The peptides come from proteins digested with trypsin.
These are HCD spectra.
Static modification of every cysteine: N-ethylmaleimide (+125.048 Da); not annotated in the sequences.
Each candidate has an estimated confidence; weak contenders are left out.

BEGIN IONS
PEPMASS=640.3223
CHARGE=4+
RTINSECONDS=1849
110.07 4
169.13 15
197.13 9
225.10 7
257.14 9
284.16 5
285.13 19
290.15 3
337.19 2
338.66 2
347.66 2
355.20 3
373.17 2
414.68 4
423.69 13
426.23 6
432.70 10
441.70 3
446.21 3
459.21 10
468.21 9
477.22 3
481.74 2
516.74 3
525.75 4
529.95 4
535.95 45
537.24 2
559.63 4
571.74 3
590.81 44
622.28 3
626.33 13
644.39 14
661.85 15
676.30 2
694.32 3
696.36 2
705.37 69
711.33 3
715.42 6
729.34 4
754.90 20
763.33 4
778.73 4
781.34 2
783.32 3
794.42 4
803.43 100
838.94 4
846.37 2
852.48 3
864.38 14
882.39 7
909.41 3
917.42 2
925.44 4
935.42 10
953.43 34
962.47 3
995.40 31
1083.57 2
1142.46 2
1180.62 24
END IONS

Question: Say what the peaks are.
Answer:
644.39  y5
715.42  y6
852.48  y7
1083.57  y10
1180.62  y11
590.81  y11^2
626.33  y12^2
661.85  y13^2
705.37  y14^2
754.90  y15^2
803.43  y16^2
535.95  y16^3
838.94  y17^2
559.63  y17^3
778.73  y24^3
225.10  b2
694.32  b7
347.66  b7^2
781.34  b8
882.39  b9
441.70  b9^2
953.43  b10
477.22  b10^2
525.75  b11^2
696.36  y14-H2O^2
794.42  y16-H2O^2
676.30  b7-H2O
338.66  b7-H2O^2
763.33  b8-H2O
864.38  b9-H2O
432.70  b9-H2O^2
935.42  b10-H2O
468.21  b10-H2O^2
516.74  b11-H2O^2
925.44  a10
169.13  internal PV-CO
197.13  internal PV
284.16  internal PVS
355.20  internal APVS
426.23  internal PVSAA
537.24  internal PGSSHA
110.07  immonium H

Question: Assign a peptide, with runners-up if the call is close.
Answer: SHPPSTSSTAPVSAAPGSSHAPFRPK
Chance of being right: 99%

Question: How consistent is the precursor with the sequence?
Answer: The calculated m/z equals 640.3241; accordingly, the error equals -2.8 ppm.

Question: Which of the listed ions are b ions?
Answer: b2, b7, b8, b9, b10 and b11.

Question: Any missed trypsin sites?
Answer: The peptide contains none.